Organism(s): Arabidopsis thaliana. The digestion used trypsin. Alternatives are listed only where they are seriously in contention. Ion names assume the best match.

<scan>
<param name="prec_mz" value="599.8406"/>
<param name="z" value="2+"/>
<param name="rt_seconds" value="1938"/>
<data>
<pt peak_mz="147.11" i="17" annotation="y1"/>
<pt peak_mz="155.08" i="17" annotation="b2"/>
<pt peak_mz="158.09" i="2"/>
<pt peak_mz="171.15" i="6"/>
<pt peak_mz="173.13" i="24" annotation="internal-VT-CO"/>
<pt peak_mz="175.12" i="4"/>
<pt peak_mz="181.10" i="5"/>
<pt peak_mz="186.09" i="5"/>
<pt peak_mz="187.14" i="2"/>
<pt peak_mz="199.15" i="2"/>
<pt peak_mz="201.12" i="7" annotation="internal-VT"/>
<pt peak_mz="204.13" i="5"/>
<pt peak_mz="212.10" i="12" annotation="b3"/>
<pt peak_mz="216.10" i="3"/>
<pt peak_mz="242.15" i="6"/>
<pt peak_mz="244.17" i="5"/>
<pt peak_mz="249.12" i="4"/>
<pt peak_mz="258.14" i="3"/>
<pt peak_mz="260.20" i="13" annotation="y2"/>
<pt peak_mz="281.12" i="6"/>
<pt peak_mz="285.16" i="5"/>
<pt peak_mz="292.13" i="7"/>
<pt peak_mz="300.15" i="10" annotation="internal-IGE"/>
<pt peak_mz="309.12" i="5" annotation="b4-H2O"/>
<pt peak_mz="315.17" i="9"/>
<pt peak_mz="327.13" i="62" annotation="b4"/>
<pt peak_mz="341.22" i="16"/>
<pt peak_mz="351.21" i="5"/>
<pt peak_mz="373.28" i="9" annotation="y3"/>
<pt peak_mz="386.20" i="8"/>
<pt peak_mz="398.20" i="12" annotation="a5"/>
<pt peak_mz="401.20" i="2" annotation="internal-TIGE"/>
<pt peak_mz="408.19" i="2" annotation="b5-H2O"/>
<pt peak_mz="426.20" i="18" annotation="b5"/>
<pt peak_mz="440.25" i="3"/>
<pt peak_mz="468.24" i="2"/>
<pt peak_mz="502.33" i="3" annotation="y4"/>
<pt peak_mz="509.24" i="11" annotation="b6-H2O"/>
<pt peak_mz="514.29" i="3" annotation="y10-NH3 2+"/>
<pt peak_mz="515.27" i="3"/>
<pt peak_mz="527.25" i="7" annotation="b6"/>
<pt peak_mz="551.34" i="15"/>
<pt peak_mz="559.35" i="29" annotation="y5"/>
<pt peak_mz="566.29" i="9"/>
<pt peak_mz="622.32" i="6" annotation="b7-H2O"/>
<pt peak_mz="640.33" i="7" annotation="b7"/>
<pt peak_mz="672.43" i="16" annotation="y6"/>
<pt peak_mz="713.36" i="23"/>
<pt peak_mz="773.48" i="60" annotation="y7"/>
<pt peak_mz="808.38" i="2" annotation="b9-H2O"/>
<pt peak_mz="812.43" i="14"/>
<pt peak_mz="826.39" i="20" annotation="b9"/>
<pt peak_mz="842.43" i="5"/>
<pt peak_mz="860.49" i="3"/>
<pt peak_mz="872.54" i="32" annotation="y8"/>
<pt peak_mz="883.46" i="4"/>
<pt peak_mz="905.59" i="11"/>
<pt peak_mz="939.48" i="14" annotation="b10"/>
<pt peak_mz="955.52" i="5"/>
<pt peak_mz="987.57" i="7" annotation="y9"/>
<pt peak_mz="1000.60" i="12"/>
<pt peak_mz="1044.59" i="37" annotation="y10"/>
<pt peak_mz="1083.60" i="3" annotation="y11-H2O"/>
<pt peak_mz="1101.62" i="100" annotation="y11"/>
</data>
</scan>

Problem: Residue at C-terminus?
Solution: Lysine [K].

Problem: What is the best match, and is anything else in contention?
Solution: PGGDVTIGELLK - high, 99%

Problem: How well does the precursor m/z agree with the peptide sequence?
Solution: Calculation gives m/z 599.8375, hence an error of +5.1 ppm.

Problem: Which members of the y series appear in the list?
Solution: y1, y2, y3, y4, y5, y6, y7, y8, y9, y10 and y11.

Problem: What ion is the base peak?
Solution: That's y11 at m/z 1101.62, in other words the last 11 residues (GGDVTIGELLK), charge 1+.

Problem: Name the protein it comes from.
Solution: Phospholipase D alpha 1 (PLDALPHA1, Q38882), residues 248 to 259 (other genes whose proteins hold it: 1).